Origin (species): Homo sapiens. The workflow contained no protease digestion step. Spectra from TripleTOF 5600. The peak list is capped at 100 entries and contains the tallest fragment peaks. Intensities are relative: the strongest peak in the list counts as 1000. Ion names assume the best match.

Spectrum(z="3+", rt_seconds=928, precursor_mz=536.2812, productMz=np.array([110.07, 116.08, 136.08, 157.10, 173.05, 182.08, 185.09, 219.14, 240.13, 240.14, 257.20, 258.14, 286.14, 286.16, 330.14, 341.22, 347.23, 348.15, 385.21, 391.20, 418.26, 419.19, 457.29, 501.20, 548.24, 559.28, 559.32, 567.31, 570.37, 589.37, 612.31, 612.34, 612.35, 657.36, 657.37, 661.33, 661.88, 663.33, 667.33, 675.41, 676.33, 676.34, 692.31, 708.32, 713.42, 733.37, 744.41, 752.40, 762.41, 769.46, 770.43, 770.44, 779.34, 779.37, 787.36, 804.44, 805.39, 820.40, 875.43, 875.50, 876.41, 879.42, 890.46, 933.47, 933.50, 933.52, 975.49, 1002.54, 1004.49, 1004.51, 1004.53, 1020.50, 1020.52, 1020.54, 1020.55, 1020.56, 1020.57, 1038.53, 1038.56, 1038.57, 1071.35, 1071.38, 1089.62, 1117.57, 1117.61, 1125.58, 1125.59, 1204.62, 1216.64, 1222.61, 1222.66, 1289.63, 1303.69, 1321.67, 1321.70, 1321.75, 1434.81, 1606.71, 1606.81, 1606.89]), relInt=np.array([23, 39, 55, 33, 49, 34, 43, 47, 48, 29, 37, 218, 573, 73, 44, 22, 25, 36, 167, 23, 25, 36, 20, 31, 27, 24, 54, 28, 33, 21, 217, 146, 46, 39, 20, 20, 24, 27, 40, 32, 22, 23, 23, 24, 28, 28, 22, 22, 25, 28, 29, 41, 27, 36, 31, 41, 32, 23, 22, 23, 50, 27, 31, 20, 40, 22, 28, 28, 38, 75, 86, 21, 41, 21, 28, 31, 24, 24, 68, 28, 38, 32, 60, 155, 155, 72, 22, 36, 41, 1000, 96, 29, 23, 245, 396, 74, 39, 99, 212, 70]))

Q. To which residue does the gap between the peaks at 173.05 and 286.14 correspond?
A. The two peaks differ by 113.09; this matches leucine or isoleucine (L/I), residue mass 113.08.

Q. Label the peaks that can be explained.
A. 219.14: y2 +IS | 347.23: y3 +K | 418.26: y4 +A | 675.41: y6 +KE | 804.44: y7 +E | 875.50: y8 +A | 1038.56: y9 +Y | 1125.58: y10 +S | 1222.61: y11 +P | 1321.70: y12 +V | 1434.81: y13 +L | 173.05: b2 +DG | 286.14: b3 +L | 385.21: b4 +V | 657.37: y6-18 | 1020.54: y9-18 | 1204.62: y11-18 | 1303.69: y12-18 | 258.14: a3 | 157.10: PS-28 internal | 185.09: PS internal | 330.14: PSY-18 internal | 348.15: PSY internal | 419.19: PSYA internal | 548.24: PSYAE internal | 676.33: PSYAEK internal | 136.08: Y immonium

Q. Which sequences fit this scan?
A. DGLVPSYAEKEAKIS - 0.99

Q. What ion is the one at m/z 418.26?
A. It is y4 at m/z 418.26: the last 4 residues (AKIS), charge 1+.

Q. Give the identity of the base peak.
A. The annotation at m/z 1222.61 is y11, which stands for the last 11 residues (PSYAEKEAKIS), charge 1+.

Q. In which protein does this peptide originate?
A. Anthrax toxin receptor 2 (ANTXR2, P58335), residues 152 to 166.